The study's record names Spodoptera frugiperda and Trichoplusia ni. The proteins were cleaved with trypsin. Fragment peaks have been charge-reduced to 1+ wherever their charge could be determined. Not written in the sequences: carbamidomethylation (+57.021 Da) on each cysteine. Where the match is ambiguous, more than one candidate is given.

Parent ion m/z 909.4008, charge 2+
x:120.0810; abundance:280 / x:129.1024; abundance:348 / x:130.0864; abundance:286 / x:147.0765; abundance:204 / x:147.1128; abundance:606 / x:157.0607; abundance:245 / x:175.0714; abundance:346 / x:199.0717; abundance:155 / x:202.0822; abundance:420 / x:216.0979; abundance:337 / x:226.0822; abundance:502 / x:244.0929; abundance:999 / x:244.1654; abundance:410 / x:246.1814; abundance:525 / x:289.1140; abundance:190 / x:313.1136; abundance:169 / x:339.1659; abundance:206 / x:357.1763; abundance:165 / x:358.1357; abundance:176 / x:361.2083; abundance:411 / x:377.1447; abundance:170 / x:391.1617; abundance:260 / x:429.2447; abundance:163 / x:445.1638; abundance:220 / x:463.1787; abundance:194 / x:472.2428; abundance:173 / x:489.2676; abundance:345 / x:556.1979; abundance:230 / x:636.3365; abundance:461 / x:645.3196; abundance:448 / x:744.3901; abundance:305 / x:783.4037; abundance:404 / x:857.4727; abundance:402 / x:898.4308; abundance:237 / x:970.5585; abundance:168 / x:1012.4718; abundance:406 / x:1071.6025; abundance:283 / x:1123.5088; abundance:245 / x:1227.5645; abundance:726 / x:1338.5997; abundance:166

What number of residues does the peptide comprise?
It has 16 residues.

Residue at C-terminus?
The residue is lysine (K).

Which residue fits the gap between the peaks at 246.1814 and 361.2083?
Taking the difference yields 115.0269, in agreement with aspartate (D), residue mass 115.0269.

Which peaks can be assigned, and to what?
- immonium F, 120.0810
- y1-18, 129.1024
- y1-17, 130.0864
- a2, 147.0765
- y1, 147.1128
- b2-18, 157.0607
- b2, 175.0714
- SN internal, 202.0822
- SQ internal, 216.0979
- b3-18, 244.0929
- y2, 246.1814
- SSN internal, 289.1140
- b4-18, 358.1357
- y3, 361.2083
- NDF internal, 377.1447
- FQD internal, 391.1617
- b5-18, 445.1638
- b5, 463.1787
- y4-17, 472.2428
- y4, 489.2676
- y5, 636.3365
- y6, 783.4037
- y7, 898.4308
- y8, 1012.4718
- y9-17, 1123.5088
- y10, 1227.5645
- y11-17, 1338.5997

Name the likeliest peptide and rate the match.
1) SSSNSQSQNDFFQDVK - 0.99

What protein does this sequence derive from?
Centrosome-associated zinc finger protein CP190 (LOC126913077, A0A9R0F7F3, Spodoptera frugiperda), residues 681 to 696 (shared; other genes: 1).

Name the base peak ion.
m/z: 244.0929 | Ion: b3-18 | Description: the first 3 residues (SSS), charge 1+ after loss of water

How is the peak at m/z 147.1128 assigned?
For m/z 147.1128, the assignment is y1: the last residue (K), charge 1+.

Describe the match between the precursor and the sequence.
m/z (calc) = 909.4005; error = +0.4 ppm.